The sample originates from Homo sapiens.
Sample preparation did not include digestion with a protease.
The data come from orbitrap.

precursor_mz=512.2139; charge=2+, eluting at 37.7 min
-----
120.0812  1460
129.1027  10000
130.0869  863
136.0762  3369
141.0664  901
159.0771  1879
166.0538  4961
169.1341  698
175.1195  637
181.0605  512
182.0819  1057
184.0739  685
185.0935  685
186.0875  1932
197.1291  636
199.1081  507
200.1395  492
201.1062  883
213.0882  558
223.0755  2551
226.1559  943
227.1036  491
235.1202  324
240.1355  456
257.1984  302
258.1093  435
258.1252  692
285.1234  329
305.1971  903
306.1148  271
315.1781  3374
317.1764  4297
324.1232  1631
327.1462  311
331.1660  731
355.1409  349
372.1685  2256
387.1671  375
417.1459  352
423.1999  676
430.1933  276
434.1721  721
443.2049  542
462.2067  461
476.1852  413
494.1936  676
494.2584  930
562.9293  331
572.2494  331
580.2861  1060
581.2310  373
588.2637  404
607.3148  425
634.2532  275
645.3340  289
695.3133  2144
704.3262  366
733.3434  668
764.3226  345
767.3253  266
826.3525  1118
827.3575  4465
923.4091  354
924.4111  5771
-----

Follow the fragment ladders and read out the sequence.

Precursor m/z 512.2139 at 2+ works out to 1022.413 Da neutral mass.

y ladder from the C-terminus, baseline water + proton = 19.018:
y1 166.0538: +147.0360 = M(+15.99)
y2 223.0755: +57.0217 = G
y3 324.1232: +101.0477 = T
y5 581.2310: +257.1078 = possibly A + W, or E + Q
The whole peptide (MH+) lies 442.19 above the last y ion, matching a stretch that the mass alone does not identify

b ladder, read from the N-terminal end, beginning with a proton (1.007):
b2 186.0875: +185.0802 = possibly A + N, or G + Q
b3 372.1685: +186.0810 = W
b4 443.2049: +71.0364 = A
b5 572.2494: +129.0445 = E

From b 572.2494, y 324.1232 and the neutral mass: 128.06 = Q

Partial sequence: [gap 185.0802]WAEQTGM(+15.99).

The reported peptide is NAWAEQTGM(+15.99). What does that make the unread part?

185.0802 Da is NA, whose residues add up to 185.080.
The whole peptide comes to 1022.413 Da, against 1022.413 measured.

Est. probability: 99%
Ion assignments:
  159.0771 y2-CH4SO
  166.0538 y1
  186.0875 b2
  223.0755 y2
  306.1148 y3-H2O
  324.1232 y3
  355.1409 b3-NH3
  372.1685 b3
  387.1671 int WAE
  430.1933 int AEQT
  434.1721 y4-H2O
  443.2049 b4
  572.2494 b5
  581.2310 y5
  588.2637 y6-CH4SO
  634.2532 y6-H2O